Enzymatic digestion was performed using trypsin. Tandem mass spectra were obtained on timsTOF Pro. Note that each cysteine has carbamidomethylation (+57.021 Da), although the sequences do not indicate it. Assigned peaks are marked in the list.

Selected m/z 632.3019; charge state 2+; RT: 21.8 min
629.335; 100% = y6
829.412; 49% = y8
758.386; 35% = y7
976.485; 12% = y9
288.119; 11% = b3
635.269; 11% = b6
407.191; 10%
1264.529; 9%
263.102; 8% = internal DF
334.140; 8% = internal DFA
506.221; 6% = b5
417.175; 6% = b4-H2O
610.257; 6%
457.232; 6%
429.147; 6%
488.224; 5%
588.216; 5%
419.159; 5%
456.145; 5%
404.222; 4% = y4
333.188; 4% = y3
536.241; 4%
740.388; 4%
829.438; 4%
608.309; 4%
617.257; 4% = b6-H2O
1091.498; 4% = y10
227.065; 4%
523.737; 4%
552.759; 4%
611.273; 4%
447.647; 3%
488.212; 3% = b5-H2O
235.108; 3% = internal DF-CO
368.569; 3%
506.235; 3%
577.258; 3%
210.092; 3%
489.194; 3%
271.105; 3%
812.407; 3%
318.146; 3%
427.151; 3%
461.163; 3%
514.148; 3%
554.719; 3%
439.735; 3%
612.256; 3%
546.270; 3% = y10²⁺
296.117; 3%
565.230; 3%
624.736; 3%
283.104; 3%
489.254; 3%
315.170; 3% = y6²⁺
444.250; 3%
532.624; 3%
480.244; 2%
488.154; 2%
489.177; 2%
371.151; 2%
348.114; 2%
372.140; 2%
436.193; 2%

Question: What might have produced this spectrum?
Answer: ATDFAEPQATGR - firm

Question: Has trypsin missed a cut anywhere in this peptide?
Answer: It has none.